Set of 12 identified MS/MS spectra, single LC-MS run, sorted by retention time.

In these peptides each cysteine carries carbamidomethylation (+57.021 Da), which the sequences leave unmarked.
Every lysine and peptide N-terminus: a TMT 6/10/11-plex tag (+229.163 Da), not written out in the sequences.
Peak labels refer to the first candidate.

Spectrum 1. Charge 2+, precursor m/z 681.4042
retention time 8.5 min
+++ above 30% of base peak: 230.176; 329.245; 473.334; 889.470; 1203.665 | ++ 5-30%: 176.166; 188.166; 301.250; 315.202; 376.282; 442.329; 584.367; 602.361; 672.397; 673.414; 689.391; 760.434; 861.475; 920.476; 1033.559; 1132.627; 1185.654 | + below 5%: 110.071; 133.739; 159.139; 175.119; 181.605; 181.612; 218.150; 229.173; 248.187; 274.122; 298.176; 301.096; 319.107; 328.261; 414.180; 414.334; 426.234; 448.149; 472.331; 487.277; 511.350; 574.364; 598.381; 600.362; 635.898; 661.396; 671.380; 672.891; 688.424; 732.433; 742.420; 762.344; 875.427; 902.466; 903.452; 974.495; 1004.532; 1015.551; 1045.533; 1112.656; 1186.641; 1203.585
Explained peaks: 301.250 (a_1); 329.245 (b_1); 376.282 (y_1); 414.334 (a_2); 442.329 (b_2); 473.334 (y_2); 574.364 (a_3); 584.367 (y_3-H2O); 602.361 (b_3); 661.396 (a_4); 671.380 (b_4-H2O); 672.397 (parent-H2O++); 672.891 (parent-NH3++); 673.414 (y_4); 689.391 (b_4); 732.433 (a_5); 742.420 (b_5-H2O); 760.434 (b_5); 861.475 (a_6); 889.470 (b_6); 902.466 (y_6-H2O); 903.452 (y_6-NH3); 920.476 (y_6); 1015.551 (y_7-H2O); 1033.559 (y_7)
Plausible peptides:
  VICSAEPK, probability 99%

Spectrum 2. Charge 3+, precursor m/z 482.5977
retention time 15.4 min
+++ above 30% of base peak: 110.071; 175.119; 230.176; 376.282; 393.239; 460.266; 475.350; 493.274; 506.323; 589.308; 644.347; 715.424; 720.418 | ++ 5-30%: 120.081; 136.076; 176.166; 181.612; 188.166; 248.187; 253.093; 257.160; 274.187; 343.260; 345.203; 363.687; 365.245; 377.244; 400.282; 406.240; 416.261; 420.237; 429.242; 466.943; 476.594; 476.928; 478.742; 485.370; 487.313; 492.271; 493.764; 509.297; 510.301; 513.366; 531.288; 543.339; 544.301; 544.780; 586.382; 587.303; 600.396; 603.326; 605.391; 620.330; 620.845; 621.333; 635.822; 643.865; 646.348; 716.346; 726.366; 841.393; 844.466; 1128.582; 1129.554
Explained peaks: 110.071 (immonium H); 136.076 (immonium Y); 175.119 (y_1); 253.093 (int DH); 257.160 (y_2-NH3); 274.187 (y_2); 363.687 (y_5++); 420.237 (b_5-H2O++); 429.242 (b_5++); 460.266 (y_3); 476.594 (parent-H2O+++); 493.764 (b_6++); 506.323 (b_2); 589.308 (y_4); 605.391 (b_3); 720.418 (b_4); 726.366 (y_5); 841.393 (y_6)
Plausible peptides:
  YLVDHEWVR, probability 99%

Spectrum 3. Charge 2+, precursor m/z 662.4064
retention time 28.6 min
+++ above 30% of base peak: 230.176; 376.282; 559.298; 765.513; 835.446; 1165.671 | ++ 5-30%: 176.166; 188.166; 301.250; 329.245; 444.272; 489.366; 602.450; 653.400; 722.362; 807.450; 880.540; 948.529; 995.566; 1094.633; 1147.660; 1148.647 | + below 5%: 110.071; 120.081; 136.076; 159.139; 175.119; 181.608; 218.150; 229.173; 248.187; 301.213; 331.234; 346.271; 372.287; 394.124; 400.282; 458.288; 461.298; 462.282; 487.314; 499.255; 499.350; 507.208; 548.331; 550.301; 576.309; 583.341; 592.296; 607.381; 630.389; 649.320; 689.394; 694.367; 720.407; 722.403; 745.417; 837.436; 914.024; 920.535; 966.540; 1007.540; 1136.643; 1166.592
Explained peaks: 136.076 (immonium Y); 301.250 (a_1); 329.245 (b_1); 376.282 (y_1); 444.272 (b_2); 489.366 (y_2); 559.298 (b_3); 602.450 (y_3); 653.400 (parent-H2O++); 694.367 (a_4); 722.362 (b_4); 765.513 (y_4); 807.450 (a_5); 835.446 (b_5); 880.540 (y_5); 920.535 (a_6); 948.529 (b_6); 995.566 (y_6)
Plausible peptides:
  VDDYIIK, probability 99%

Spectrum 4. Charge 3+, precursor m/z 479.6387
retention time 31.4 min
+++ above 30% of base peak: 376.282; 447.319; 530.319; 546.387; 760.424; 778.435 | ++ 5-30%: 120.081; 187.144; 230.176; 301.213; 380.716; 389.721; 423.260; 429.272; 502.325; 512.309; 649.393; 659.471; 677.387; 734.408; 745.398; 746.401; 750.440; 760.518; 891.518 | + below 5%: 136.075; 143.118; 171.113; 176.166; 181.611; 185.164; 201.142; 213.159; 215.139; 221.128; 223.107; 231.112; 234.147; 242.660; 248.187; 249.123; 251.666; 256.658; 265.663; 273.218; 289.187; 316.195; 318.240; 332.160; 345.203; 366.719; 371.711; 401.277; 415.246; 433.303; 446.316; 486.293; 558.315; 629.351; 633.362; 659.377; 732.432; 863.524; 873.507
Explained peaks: 120.081 (immonium F); 273.218 (a_1); 301.213 (b_1); 376.282 (y_1); 401.277 (a_2); 429.272 (b_2); 447.319 (y_2); 502.325 (a_3); 512.309 (b_3-H2O); 530.319 (b_3); 546.387 (y_3); 649.393 (a_4); 659.377 (b_4-H2O); 659.471 (y_4); 677.387 (b_4); 750.440 (a_5); 760.424 (b_5-H2O); 760.518 (y_5); 778.435 (b_5); 863.524 (a_6); 873.507 (b_6-H2O); 891.518 (b_6)
Plausible peptides:
  AQTFTLVAK, probability 99%

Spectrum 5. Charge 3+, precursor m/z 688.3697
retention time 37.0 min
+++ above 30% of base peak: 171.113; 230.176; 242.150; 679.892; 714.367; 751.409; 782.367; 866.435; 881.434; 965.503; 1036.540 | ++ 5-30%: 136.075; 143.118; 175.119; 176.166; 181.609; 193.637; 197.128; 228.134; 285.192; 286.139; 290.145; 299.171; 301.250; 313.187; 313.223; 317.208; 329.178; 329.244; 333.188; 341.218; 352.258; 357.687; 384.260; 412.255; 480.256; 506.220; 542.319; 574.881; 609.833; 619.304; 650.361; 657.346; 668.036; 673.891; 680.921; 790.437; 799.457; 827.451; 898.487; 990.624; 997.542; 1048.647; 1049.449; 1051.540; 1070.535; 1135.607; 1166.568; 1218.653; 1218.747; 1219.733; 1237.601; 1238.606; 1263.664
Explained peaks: 136.075 (immonium Y); 175.119 (y_1); 242.150 (int GLA); 286.139 (int DGL); 290.145 (y_2); 299.171 (int LAN); 506.220 (y_4); 619.304 (y_5); 657.346 (b_4); 714.367 (b_5); 782.367 (y_6); 827.451 (b_6); 881.434 (y_7); 898.487 (b_7); 1051.540 (y_9)
Plausible peptides:
  SPQDGLANGIVYISEDR, probability 90%

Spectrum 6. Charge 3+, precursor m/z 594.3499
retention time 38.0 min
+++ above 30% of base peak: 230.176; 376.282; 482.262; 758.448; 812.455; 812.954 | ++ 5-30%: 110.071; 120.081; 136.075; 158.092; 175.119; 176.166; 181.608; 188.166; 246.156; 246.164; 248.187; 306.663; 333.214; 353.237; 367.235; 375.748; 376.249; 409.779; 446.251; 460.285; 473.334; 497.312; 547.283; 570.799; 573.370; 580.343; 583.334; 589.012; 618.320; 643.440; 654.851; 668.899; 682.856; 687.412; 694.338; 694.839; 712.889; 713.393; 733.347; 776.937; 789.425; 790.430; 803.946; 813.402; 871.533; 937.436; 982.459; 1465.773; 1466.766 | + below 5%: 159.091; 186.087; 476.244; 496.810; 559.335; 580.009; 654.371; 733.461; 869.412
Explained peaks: 120.081 (immonium F); 367.235 (y_4-NH3++); 375.748 (y_4++); 376.282 (y_1); 446.251 (b_2); 496.810 (y_6++); 497.312 (y_6++ M+1); 559.335 (b_3); 733.461 (y_4-NH3); 789.425 (b_5); 790.430 (b_5 M+1)
Plausible peptides:
  TDITELEAFRK, probability 90%

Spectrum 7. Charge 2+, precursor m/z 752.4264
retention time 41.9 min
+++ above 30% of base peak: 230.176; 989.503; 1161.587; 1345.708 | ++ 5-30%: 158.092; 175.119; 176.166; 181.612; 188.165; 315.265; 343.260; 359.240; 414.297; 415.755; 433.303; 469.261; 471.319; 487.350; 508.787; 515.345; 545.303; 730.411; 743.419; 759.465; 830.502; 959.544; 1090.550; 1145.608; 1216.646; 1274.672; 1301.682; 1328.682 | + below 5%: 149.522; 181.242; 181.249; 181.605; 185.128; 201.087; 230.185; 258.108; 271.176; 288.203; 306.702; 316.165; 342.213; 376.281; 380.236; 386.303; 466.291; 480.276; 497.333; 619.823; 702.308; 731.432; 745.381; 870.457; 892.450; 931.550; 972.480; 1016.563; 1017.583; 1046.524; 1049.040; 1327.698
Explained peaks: 158.092 (y_1-NH3); 175.119 (y_1); 185.128 (int AL); 201.087 (int AE); 258.108 (int AEG); 271.176 (y_2-NH3); 288.203 (y_2); 315.265 (a_1); 316.165 (int PFA); 342.213 (y_3-NH3); 343.260 (b_1); 359.240 (y_3); 386.303 (a_2); 414.297 (b_2); 487.350 (a_3); 497.333 (b_3-H2O); 515.345 (b_3); 545.303 (y_5); 743.419 (parent-H2O++); 745.381 (y_7); 759.465 (b_5); 830.502 (b_6); 892.450 (y_8); 931.550 (a_7); 959.544 (b_7); 972.480 (y_9-NH3); 989.503 (y_9); 1016.563 (b_8); 1090.550 (y_10); 1145.608 (b_9); 1161.587 (y_11); 1216.646 (b_10)
Plausible peptides:
  LATPFAEGEALR, probability 99%

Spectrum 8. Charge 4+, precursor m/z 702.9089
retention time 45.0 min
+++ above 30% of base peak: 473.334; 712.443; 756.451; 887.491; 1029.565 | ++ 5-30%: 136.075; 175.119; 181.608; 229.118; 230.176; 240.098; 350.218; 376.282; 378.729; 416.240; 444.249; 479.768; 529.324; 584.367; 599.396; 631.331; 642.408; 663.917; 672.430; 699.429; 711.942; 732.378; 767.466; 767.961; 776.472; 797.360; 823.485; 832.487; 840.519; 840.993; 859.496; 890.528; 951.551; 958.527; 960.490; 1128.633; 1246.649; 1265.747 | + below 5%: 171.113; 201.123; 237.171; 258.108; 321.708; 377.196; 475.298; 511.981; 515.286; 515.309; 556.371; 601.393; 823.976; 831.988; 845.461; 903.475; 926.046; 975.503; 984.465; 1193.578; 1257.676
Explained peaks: 171.113 (int LG); 201.123 (int VE-CO); 229.118 (int VE); 237.171 (y_2++); 240.098 (int EQ-H2O); 258.108 (int EQ); 376.282 (y_1); 416.240 (b_2); 473.334 (y_2); 475.298 (y_9+++); 529.324 (b_3); 584.367 (y_3-NH3); 599.396 (y_7++); 601.393 (y_3); 642.408 (b_4); 663.917 (y_8++); 672.430 (y_4); 699.429 (b_5); 712.443 (y_9++); 756.451 (b_6); 767.466 (y_10-H2O++); 767.961 (y_10-NH3++); 776.472 (y_10++); 823.485 (y_6-NH3); 831.988 (y_11-H2O++); 832.487 (y_11-NH3++); 840.519 (y_6); 840.993 (y_11++); 859.496 (a_7); 887.491 (b_7); 890.528 (y_12++); 926.046 (y_13++); 958.527 (b_8); 1029.565 (b_9); 1128.633 (b_10); 1257.676 (b_11)
Plausible peptides:
  GEILGGMAAVEQPEKPAAQPK, probability 99%

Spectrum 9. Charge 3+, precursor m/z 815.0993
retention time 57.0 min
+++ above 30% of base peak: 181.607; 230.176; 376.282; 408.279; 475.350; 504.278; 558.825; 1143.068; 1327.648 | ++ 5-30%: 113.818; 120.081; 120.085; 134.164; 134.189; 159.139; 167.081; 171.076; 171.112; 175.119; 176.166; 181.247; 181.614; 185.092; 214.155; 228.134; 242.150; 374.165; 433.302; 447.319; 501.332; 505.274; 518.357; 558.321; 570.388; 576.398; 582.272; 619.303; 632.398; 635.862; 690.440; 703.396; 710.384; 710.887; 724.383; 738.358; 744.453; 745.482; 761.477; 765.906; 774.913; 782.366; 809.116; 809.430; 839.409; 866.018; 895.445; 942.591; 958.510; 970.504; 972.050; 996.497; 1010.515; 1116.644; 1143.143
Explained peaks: 175.119 (y_1); 374.165 (y_3-NH3); 504.278 (y_4); 619.303 (y_5); 765.906 (b_10-H2O++); 774.913 (b_10++); 782.366 (y_6); 895.445 (y_7); 970.504 (b_13++); 996.497 (y_8)
Plausible peptides:
  LKEGEDPGYTLYDLSER, probability 90%

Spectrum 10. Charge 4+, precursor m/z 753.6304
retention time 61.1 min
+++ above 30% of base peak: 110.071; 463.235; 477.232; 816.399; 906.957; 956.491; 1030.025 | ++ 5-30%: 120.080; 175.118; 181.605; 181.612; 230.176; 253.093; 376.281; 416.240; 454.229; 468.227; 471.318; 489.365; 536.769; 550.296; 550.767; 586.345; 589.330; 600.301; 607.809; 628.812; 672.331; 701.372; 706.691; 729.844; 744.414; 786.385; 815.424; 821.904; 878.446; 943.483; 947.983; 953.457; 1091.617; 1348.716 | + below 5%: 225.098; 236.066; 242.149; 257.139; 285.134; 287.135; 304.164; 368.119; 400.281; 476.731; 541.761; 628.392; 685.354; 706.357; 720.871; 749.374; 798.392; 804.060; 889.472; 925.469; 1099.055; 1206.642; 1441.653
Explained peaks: 110.071 (immonium H); 120.080 (immonium F); 175.118 (y_1); 225.098 (int DH-CO); 242.149 (int GLA); 253.093 (int DH); 257.139 (int HF-CO); 285.134 (int HF); 287.135 (y_2-NH3); 304.164 (y_2); 368.119 (int DDH); 400.281 (b_2); 463.235 (y_8-H2O++); 468.227 (b_7-H2O++); 471.318 (b_3); 477.232 (b_7++); 541.761 (b_8-H2O++); 550.296 (y_9++); 550.767 (b_8++); 586.345 (b_4); 589.330 (y_5); 600.301 (b_9++); 607.809 (y_10++); 628.812 (b_10++); 672.331 (y_11++); 685.354 (b_11++); 701.372 (b_5); 720.871 (b_12++); 729.844 (y_12++); 749.374 (parent-NH3++++); 786.385 (y_13++); 798.392 (b_6-H2O); 815.424 (y_7); 816.399 (b_6); 821.904 (y_14++); 878.446 (y_15++); 906.957 (y_16++); 925.469 (y_8-H2O); 943.483 (y_8); 947.983 (y_17-NH3++); 953.457 (b_7); 956.491 (y_17++); 1030.025 (y_18++); 1099.055 (b_18++); 1441.653 (y_12-NH3)
Plausible peptides:
  GLADDDHFVGLAIDEDRQPELTAER, probability 99%

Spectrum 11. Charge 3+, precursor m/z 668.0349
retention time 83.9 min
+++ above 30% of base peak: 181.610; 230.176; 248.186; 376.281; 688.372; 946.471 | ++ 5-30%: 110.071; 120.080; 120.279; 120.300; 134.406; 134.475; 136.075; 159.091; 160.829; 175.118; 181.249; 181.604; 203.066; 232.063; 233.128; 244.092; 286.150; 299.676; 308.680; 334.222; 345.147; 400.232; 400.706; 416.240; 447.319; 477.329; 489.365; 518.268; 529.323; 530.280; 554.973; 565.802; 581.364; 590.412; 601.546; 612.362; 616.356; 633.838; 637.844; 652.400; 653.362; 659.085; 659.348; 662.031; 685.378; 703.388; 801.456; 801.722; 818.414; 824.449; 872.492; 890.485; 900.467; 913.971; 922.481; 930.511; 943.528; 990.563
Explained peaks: 175.118 (y_1); 286.150 (y_2-NH3); 416.240 (b_2); 518.268 (y_4); 529.323 (b_3); 616.356 (b_4); 662.031 (parent-H2O+++); 685.378 (b_5-H2O); 688.372 (y_6); 703.388 (b_5); 801.456 (y_7); 818.414 (b_6); 872.492 (y_8); 943.528 (y_9); 946.471 (b_7)
Plausible peptides:
  ADISSDQIAAIGITNQR, probability 99%

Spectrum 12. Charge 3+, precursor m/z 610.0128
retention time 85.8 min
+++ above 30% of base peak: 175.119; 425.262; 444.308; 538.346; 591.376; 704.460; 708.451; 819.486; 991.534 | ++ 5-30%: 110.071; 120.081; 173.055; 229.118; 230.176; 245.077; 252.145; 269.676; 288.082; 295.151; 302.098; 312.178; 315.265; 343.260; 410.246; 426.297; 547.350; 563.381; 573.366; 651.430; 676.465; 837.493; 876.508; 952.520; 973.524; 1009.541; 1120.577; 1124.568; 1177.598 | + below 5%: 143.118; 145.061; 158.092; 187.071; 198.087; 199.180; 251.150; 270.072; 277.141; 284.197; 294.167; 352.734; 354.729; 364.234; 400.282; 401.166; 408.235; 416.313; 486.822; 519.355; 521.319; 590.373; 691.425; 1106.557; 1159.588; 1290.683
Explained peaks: 110.071 (immonium H); 120.081 (immonium F); 145.061 (int DG-CO); 158.092 (y_1-NH3); 173.055 (int DG); 175.119 (y_1); 187.071 (int EG); 229.118 (int ID); 245.077 (int DE); 251.150 (int LH); 269.676 (y_4++); 284.197 (int GIL); 288.082 (int DGD); 294.167 (y_2-H2O); 295.151 (y_2-NH3); 302.098 (int GDE); 312.178 (y_2); 354.729 (y_6++); 364.234 (int LLH); 401.166 (int IDGD); 408.235 (y_3-NH3); 410.246 (y_7-H2O++); 425.262 (y_3); 521.319 (y_4-NH3); 538.346 (y_4); 651.430 (y_5); 691.425 (y_6-NH3); 704.460 (b_4); 708.451 (y_6); 819.486 (b_5); 837.493 (y_7); 876.508 (b_6); 952.520 (y_8); 973.524 (b_7-H2O); 991.534 (b_7); 1009.541 (y_9); 1106.557 (y_10-H2O); 1120.577 (b_8); 1124.568 (y_10); 1159.588 (b_9-H2O); 1177.598 (b_9); 1290.683 (b_10)
Plausible peptides:
  ITFIDGDEGILLHR, probability 99%

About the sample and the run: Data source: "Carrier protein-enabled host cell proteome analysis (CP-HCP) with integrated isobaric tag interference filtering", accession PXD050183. Taxonomy: Escherichia coli. Sample details: strain: DH5-alpha; material: cell lysate digest; medium: LB broth. The sample was digested using trypsin. The fragmentation method was HCD, and the measurements were made on Orbitrap Fusion.